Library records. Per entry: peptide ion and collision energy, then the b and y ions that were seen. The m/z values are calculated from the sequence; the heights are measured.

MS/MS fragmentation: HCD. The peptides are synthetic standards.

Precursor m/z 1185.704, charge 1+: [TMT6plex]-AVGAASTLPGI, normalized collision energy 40
189.123 0.01 y2
286.176 0.14 y3
301.207 1.00 b1
400.276 0.55 b2
457.297 0.74 b3
528.334 0.87 b4
599.371 0.66 b5
686.403 0.61 b6
787.451 0.15 b7

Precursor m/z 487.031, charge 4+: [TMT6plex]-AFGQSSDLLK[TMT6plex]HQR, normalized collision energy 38
175.119 0.47 y1
220.622 0.11 y3++
301.207 0.66 b1
303.178 0.17 y2
341.892 0.06 y6+++
399.251 0.49 y4++
440.236 0.27 y3
448.276 0.97 b2
455.793 0.60 y5++
505.297 1.00 b3
512.335 0.96 y6++
569.848 0.78 y7++
613.364 0.90 y8++
633.356 0.47 b4
656.880 0.90 y9++
720.388 0.07 b5
922.447 0.08 b7

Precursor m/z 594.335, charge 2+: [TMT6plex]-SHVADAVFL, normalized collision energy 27
279.170 0.23 y2
312.687 0.02 b4++
370.200 0.16 b5++
405.719 1.00 b6++
454.261 0.01 b2
455.253 0.53 b7++
528.787 0.09 b8++
553.330 0.02 b3
624.367 0.01 b4
739.394 0.02 b5
810.431 0.06 b6
909.499 0.13 b7

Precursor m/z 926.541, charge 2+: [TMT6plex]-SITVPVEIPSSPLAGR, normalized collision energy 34
175.119 0.09 y1
232.140 0.03 y2
303.178 0.03 y3
317.202 0.45 b1
430.286 0.43 b2
513.314 0.25 y5
531.334 1.00 b3
600.346 0.03 y6
611.843 0.01 y12++
630.402 0.91 b4
687.378 0.01 y7
727.455 0.01 b5
784.431 0.22 y8
826.524 0.03 b6
897.515 0.14 y9
955.566 0.10 b7
1026.558 0.04 y10
1068.650 0.08 b8
1125.626 0.02 y11
1222.679 0.41 y12
1321.747 0.03 y13
1422.795 0.02 y14

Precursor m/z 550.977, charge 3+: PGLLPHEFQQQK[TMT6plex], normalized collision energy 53
155.081 1.00 b2
268.166 0.49 b3
308.184 0.04 b6++
372.706 0.01 b7++
376.276 0.54 y1
381.250 0.13 b4
478.302 0.13 b5
504.334 0.19 y2
615.361 0.14 b6
632.393 0.07 y3
760.451 0.03 y4
907.520 0.03 y5
1019.531 0.02 b9

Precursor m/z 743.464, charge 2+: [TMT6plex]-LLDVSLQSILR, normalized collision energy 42
175.119 1.00 y1
288.203 0.14 y2
343.254 0.85 b1
401.287 0.09 y3
456.338 0.24 b2
488.319 0.12 y4
571.365 0.84 b3
616.378 0.06 y5
670.434 0.25 b4
729.462 0.08 y6
757.466 0.44 b5
816.494 0.13 y7
870.550 0.14 b6
915.562 0.55 y8
998.608 0.09 b7
1030.589 0.16 y9
1085.640 0.08 b8
1143.673 0.21 y10
1198.724 0.01 b9